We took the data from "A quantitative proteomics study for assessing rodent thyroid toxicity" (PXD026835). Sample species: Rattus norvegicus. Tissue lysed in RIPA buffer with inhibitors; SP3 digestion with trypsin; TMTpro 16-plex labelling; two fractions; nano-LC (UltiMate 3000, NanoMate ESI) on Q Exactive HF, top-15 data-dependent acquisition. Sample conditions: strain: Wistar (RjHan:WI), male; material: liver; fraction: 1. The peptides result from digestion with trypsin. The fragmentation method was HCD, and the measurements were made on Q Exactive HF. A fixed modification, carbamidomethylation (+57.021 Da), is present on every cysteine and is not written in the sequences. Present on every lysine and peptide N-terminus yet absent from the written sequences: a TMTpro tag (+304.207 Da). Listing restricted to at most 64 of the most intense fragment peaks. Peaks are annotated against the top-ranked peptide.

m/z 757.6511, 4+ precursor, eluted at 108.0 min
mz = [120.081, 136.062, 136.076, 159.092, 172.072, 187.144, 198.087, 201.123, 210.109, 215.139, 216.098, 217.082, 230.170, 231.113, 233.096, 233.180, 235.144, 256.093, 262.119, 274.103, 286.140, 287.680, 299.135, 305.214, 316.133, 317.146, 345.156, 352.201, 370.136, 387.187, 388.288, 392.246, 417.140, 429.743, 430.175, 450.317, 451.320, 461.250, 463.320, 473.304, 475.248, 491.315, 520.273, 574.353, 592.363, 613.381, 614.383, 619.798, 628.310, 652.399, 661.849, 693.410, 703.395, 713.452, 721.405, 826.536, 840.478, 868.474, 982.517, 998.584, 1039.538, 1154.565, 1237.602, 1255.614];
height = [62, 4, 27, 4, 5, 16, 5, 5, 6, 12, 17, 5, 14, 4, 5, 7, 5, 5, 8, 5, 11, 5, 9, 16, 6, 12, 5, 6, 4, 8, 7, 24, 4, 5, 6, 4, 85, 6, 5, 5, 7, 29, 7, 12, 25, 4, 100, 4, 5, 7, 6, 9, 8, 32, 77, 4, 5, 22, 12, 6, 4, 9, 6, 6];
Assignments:
m/z 614.383: y2
m/z 451.320: y1
m/z 721.405: b4
m/z 120.081: F immonium
m/z 713.452: y3
m/z 491.315: b2
m/z 136.076: Y immonium
m/z 592.363: b3
m/z 392.246: b1
m/z 868.474: b5
m/z 216.098: internal TN
m/z 187.144: internal TI-CO
m/z 305.214: cleaved tag
m/z 574.353: b3-H2O
m/z 982.517: b6
m/z 215.139: internal TI
m/z 317.146: internal TNT
m/z 286.140: internal LGD
m/z 299.135: internal TNT-H2O
m/z 693.410: a4
m/z 1154.565: b8
m/z 703.395: b4-H2O
m/z 262.119: internal FN
m/z 387.187: internal GDTI
m/z 1237.602: b9-H2O
m/z 998.584: y6
m/z 1255.614: b9
m/z 274.103: internal GDT
m/z 198.087: internal TN-H2O
m/z 840.478: a5
m/z 172.072: internal NG
m/z 201.123: internal VT
m/z 217.082: internal DT
m/z 256.093: internal GDT-H2O
m/z 233.096: internal TM
m/z 473.304: b2-H2O
m/z 463.320: a2
m/z 826.536: y4
m/z 1039.538: b7
Possible identities:
1) SVTEFNGDTITNTMTLGDIVYK, confident
Modified residues: only the fixed ones
Formula: C121[13C]14H217N27[15N]4O44S
Theoretical neutral mass: 3026.5767 Da
Backbone bonds with an ion: 14 of 21
From protein: Fatty acid-binding protein, liver (Fabp1, P02692)
Protein positions: 100-121
Taxon: Rattus norvegicus
Measured neutral mass: 3026.575 Da